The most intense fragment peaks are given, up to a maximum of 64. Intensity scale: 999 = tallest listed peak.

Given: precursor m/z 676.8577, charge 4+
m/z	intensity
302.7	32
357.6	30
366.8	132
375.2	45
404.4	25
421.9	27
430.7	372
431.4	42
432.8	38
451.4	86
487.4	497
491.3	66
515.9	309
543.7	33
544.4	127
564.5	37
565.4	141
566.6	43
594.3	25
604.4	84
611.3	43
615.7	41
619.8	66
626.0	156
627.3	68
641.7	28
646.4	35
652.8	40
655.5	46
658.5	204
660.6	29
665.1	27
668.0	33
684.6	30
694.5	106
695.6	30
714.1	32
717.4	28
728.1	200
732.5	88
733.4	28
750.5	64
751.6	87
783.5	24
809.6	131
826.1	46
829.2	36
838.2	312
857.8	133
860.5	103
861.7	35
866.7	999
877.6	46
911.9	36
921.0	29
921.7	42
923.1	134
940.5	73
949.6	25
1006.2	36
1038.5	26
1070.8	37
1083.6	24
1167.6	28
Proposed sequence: (+304.21)-ADLQQLGGYSEC(+57.02)LTGLENK(+304.21)
Confidence in the match: secure
Other candidates: none
Modifications: a TMTpro tag on the N-terminus, carbamidomethylation on C12 and a TMTpro tag on K19; Theoretical neutral mass: 2703.4035 Da; Error: -0.7 ppm; Cleavages seen: 14 of 18; Protein: Glutamate-binding protein (DEJ46_10400, A0A5P2AML5); Protein positions: 167-185; Measured neutral mass: 2703.402 Da
Fragment annotation:
  451.4 y1
  565.4 y2
  694.5 y3
  684.6 y9 2+
  728.1 y10 2+
  809.6 y11 2+
  838.2 y12 2+
  866.7 y13 2+
  923.1 y14 2+
  491.3 b2
  604.4 b3
  732.5 b4
  366.8 b4 2+
  860.5 b5
  430.7 b5 2+
  487.4 b6 2+
  515.9 b7 2+
  544.4 b8 2+
  626.0 b9 2+
  921.0 b14 2+
  949.6 b15 2+
  1006.2 b16 2+
  566.6 y2 iso1
  695.6 y3 iso1
  733.4 b4 iso1
  861.7 b5 iso1

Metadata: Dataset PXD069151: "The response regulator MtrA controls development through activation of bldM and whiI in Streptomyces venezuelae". Sample from Streptomyces venezuelae. The study asks how the response regulator MtrA controls development in Streptomyces venezuelae, whose deletion mutant is bald on R2YE but sporulates on MYM agar. Wild-type and mtrA deletion strains were grown on MYM or R2YE (without glucose) agar and compared by TMT-multiplexed proteomics. Experimental condition: strain: NRRL B-65442; material: mycelium from agar colonies; time: 5 days; mixed channels: wild type and mtrA deletion, each on MYM agar and R2YE agar; genome: NZ_CP018074.1. Proteins were cut into peptides with trypsin. The mass spectrometer used was Orbitrap Eclipse, with CID as the fragmentation method. Expect fragment mass errors of up to 0.5 m/z.